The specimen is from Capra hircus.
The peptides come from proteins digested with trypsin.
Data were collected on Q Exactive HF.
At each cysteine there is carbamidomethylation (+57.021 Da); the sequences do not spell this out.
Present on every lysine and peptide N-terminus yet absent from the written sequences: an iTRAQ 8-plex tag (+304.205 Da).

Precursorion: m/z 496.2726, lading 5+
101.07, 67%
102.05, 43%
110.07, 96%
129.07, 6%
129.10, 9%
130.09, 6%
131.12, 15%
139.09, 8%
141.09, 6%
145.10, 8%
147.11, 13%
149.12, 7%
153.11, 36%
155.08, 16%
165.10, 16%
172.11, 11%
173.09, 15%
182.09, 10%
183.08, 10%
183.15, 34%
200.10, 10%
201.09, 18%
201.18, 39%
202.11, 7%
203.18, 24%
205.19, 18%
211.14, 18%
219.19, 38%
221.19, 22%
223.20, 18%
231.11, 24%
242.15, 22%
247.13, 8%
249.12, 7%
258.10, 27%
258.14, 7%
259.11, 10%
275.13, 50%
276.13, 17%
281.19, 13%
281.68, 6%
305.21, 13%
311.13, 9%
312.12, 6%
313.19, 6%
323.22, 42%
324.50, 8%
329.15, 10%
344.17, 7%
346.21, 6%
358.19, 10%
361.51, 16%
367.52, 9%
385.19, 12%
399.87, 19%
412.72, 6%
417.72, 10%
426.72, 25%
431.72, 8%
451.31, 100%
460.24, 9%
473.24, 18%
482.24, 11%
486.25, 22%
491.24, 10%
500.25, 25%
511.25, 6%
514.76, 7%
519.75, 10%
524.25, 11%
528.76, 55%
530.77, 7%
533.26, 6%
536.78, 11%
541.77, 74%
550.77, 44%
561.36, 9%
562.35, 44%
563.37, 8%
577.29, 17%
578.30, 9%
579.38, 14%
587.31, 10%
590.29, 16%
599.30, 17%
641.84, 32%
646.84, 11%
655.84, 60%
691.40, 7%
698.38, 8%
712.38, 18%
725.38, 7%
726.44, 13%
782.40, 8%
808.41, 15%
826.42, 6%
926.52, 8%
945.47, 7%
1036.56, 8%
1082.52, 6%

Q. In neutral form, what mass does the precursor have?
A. By the relation M = (m/z − 1.00728) × 5, M is 2476.327 Da.

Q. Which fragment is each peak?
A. 451.31 -> y1 +K | 579.38 -> y2 +Q | 726.44 -> y3 +F | 926.52 -> y5 +AE | 426.72 -> b5++ | 500.25 -> b6++ +F | 550.77 -> b7++ +T | 367.52 -> b7+++ | 599.30 -> b8++ +P | 399.87 -> b8+++ | 655.84 -> b9++ +L | 712.38 -> b10++ +L | 561.36 -> y2-H2O | 562.35 -> y2-NH3 | 1036.56 -> y6-H2O | 491.24 -> b6-H2O++ | 1082.52 -> b7-H2O | 541.77 -> b7-H2O++ | 590.29 -> b8-H2O++ | 646.84 -> b9-H2O++ | 311.13 -> int. QAE-H2O | 329.15 -> int. QAE | 101.07 -> imm. Q | 102.05 -> imm. E | 110.07 -> imm. H | 305.21 -> tag ion

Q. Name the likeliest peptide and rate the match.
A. {"HHGSEFTPLLQAEFQK": 0.99}

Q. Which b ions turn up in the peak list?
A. b5, b6, b7, b8, b9 and b10.